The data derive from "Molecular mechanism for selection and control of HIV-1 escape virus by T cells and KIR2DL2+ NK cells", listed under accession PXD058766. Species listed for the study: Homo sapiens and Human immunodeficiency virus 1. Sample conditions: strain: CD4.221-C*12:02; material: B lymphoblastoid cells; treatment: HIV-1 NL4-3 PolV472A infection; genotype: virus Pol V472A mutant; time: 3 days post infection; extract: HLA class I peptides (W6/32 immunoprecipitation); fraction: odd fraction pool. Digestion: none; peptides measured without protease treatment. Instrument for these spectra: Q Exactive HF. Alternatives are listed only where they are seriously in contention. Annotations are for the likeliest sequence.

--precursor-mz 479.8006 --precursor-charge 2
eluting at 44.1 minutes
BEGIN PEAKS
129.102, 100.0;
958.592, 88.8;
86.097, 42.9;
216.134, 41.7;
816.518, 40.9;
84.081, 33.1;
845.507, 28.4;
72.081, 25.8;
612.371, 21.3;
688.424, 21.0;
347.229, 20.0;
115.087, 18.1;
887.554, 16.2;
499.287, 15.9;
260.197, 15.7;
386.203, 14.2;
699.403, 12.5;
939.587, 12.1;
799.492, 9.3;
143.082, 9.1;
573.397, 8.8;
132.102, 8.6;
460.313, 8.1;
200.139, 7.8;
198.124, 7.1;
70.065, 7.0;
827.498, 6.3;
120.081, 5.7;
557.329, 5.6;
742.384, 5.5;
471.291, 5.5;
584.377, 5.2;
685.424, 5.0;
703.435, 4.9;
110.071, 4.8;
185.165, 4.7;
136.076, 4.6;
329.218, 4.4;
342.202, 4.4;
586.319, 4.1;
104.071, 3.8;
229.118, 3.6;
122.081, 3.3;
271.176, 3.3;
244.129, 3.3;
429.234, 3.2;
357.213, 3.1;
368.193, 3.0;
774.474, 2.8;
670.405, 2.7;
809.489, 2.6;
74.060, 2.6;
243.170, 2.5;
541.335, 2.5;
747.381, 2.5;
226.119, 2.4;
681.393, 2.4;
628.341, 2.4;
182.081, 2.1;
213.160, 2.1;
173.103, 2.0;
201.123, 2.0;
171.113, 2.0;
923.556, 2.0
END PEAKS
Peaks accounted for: y1 = 132.102 | y2 = 260.197 | y3 = 347.229 | y4 = 460.313 | y5 = 573.397 | y6 = 688.424 | y7 = 816.518 | y8 = 887.554 | b2 = 143.082 | b3 = 271.176 | b4 = 386.203 | b5 = 499.287 | b6 = 612.371 | b7 = 699.403 | b8 = 827.498 | y2-NH3 = 243.170 | y3-H2O = 329.218 | y7-NH3 = 799.492 | b4-H2O = 368.193 | b7-H2O = 681.393 | b8-H2O = 809.489 | a2 = 115.087 | a6 = 584.377 | precursor-NH3^2 = 471.291 | precursor = 958.592 | SK-H2O internal = 198.124 | AK internal = 200.139 | IS internal = 201.123 | SK internal = 216.134 | DL internal = 229.118 | KD internal = 244.129 | DLI internal = 342.202 | KDL internal = 357.213 | DLIS internal = 429.234 | Imm-K-NH3 = 84.081 | Imm-L/I = 86.097
Peptide matches:
#1 AAKDLISKL (very high)
Modifications: none; Elemental formula: C43H79N11O13; Calculated mass: 957.5859 Da; Precursor error: +0.8 ppm; Backbone bonds with an ion: 8 of 8; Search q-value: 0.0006; Precursor neutral mass: 957.587 Da; Order not fixed by the main ion series: none